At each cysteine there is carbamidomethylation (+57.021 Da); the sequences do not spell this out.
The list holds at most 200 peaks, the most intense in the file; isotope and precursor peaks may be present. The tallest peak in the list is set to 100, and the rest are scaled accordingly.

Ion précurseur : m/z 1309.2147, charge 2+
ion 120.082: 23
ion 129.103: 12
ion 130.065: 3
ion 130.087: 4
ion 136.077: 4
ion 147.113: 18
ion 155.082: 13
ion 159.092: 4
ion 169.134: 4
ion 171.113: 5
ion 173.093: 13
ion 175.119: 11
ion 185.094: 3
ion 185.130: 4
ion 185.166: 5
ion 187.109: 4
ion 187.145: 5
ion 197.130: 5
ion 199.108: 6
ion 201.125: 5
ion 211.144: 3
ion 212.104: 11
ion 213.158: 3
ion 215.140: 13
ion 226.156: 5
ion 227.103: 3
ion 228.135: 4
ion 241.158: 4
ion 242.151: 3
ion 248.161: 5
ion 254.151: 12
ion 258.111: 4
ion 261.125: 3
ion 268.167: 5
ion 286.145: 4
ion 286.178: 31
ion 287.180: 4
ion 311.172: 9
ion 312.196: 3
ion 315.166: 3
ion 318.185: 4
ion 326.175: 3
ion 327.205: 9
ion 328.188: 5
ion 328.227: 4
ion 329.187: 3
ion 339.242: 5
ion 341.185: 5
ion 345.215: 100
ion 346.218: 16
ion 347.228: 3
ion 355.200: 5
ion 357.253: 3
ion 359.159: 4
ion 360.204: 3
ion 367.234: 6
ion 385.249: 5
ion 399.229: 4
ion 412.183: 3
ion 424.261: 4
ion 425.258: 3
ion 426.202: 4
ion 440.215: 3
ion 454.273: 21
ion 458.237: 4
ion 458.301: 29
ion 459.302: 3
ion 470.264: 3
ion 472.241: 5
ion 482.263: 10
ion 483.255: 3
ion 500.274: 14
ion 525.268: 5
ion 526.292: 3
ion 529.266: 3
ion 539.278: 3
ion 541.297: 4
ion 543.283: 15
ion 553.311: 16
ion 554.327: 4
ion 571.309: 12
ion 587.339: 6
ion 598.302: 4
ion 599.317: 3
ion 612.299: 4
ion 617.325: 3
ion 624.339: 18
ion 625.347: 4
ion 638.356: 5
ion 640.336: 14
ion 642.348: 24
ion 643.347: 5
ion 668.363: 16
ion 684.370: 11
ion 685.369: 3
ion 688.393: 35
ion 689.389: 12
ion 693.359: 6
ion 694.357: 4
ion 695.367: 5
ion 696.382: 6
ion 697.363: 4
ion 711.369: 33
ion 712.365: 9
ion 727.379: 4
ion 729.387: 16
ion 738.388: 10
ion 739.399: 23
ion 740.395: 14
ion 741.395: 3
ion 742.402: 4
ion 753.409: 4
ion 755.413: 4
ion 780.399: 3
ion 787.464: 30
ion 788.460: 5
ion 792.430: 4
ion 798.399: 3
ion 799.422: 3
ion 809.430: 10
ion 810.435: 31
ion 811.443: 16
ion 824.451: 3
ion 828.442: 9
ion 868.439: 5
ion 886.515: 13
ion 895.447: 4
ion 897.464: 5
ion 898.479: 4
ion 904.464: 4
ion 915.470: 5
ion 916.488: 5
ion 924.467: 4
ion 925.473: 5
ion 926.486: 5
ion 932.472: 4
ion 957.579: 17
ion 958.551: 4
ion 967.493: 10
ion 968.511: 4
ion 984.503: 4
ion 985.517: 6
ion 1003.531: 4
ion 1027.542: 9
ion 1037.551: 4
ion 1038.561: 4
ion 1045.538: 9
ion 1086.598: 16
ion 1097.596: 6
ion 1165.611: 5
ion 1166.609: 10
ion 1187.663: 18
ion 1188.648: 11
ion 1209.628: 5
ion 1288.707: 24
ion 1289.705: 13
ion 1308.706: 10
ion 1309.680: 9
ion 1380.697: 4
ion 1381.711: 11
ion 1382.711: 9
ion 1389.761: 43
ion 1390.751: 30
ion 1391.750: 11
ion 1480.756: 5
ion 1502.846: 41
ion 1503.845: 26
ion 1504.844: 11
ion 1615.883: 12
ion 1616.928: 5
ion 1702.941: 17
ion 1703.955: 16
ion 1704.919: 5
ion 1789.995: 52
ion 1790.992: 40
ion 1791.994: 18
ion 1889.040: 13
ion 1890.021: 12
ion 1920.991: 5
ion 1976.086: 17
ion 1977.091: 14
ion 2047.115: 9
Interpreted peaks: 147.11 = y1, 248.16 = y2, 345.22 = y3, 458.30 = y4, 587.34 = y5, 688.39 = y6, 787.46 = y7, 886.52 = y8, 957.58 = y9, 1086.60 = y10, 1187.66 = y11, 1288.71 = y12, 1389.76 = y13, 695.37 = y13²⁺, 1502.85 = y14, 1615.88 = y15, 1702.94 = y16, 1790.00 = y17, 1889.04 = y18, 1976.09 = y19, 2047.12 = y20, 1166.61 = y23²⁺, 173.09 = b2, 286.18 = b3, 385.25 = b4, 500.27 = b5, 571.31 = b6, 642.35 = b7, 729.39 = b8, 828.44 = b9, 915.47 = b10, 129.10 = y1-H2O, 130.09 = y1-NH3, 327.21 = y3-H2O, 328.19 = y3-NH3, 155.08 = b2-H2O, 268.17 = b3-H2O, 367.23 = b4-H2O, 482.26 = b5-H2O, 553.31 = b6-H2O, 624.34 = b7-H2O, 711.37 = b8-H2O, 810.44 = b9-H2O, 897.46 = b10-H2O, 984.50 = b11-H2O, 1097.60 = b12-H2O, 357.25 = a4, 171.11 = internal-AV, 185.13 = internal-AL, 187.11 = internal-SV, 187.15 = internal-LT-CO, 197.13 = internal-LT-H2O, 199.11 = internal-PT, 201.13 = internal-SL, 211.14 = internal-IP, 215.14 = internal-LT, 258.11 = internal-DAA, 328.23 = internal-LLT, 287.18 = b3 isotope, 346.22 = y3 isotope, 459.30 = y4 isotope, 625.35 = b7-H2O isotope, 643.35 = b7 isotope, 811.44 = b9-H2O isotope, 1289.71 = y12 isotope, 1503.85 = y14 isotope, 1504.84 = y14 2nd isotope, 1703.96 = y16 isotope, 1790.99 = y17 isotope, 1791.99 = y17 2nd isotope, 1977.09 = y19 isotope
Peptide call: TALVDAASVSSLLTTTEAVVTEIPTK (secure)
Modified residues: none
Theoretical neutral mass: 2616.4109 Da
Error: +1.5 ppm
Explained intensity: 61%
Backbone bonds with an ion: 24 of 25
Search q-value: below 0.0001
Observed mass: 2616.415 Da
Residues the ladder does not order: T1-A2

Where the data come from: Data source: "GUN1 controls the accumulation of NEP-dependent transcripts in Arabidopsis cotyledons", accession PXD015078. Sample origin: Arabidopsis thaliana. Recorded for this sample: strain: Col-0; genotype: wild type; material: seedlings (cotyledons); treatment: none (no lincomycin); time: 6 days after sowing; extract: soluble protein fraction. Peptides were produced with trypsin as the protease. Instrument: Q Exactive.